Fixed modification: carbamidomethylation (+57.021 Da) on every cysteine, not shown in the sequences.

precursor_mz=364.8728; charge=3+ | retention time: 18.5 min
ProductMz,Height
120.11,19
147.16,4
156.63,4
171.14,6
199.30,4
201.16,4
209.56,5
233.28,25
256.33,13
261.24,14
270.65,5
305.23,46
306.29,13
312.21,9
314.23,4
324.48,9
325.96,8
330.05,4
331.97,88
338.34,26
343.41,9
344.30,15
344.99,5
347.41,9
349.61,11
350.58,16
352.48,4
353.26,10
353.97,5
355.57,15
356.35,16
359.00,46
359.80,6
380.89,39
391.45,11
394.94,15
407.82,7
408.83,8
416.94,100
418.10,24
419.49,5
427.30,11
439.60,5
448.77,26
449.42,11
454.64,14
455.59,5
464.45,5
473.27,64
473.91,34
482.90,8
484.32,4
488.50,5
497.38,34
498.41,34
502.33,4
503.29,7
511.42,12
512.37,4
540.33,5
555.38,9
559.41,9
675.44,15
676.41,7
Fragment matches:
y1 147.16
y3 305.23
y7(2+) 416.94
y8(2+) 473.27
b2 261.24
b5 675.44
b5(2+) 338.34
b6(2+) 394.94
a2 233.28
precursor-H2O(3+) 359.00
immonium F 120.11
Candidates: {"FLREEIGTK": 0.98}
PTMs: none; Calculated monoisotopic mass: 1091.5975 Da; Intensity explained: 37%; Bonds covered: 5 of 8; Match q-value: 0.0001; Source protein: Vascular cell adhesion protein 1 (Vcam1, P29534); Location: 451-459; Species: Rattus norvegicus; Residues whose order the peaks leave open: R3-E5, G7-T8

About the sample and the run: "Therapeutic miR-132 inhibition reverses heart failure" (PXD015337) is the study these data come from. The sample was obtained from Rattus norvegicus. Experimental condition: material: neonatal rat cardiomyocytes, membrane protein fraction. Protein digestion was performed with trypsin. Data were collected on Orbitrap Fusion Lumos. Expect fragment mass errors of up to 0.5 m/z.